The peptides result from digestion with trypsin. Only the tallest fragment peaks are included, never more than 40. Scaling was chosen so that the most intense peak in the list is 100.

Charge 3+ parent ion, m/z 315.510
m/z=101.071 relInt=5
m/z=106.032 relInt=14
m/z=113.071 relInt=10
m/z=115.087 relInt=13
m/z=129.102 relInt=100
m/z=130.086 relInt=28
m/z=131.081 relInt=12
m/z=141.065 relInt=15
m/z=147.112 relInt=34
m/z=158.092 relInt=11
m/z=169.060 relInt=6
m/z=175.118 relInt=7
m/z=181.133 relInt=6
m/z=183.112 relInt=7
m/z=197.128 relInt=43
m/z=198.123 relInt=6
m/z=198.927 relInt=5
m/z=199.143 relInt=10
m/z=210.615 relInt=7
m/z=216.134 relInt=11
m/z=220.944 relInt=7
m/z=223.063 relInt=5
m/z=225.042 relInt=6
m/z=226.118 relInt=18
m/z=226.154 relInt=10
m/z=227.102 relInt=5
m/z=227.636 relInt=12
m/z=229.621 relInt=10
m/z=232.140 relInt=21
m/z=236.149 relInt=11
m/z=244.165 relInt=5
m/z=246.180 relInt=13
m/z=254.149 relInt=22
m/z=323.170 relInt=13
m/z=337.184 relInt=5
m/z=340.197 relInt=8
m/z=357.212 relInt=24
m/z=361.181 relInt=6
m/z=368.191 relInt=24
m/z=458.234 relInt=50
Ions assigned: y1-H2O at 129.102 | y1-NH3 at 130.086 | y1 at 147.112 | b2-NH3 at 183.112 | y2-H2O at 226.154 | b5(2+) at 229.621 | y2 at 244.165 | b5 at 458.234
Suggested sequence: KAGNSKDPK (0.65); KSNSGPLNK (0.10)
The evidence is split between these peptides.
Measured neutral mass: 943.508 Da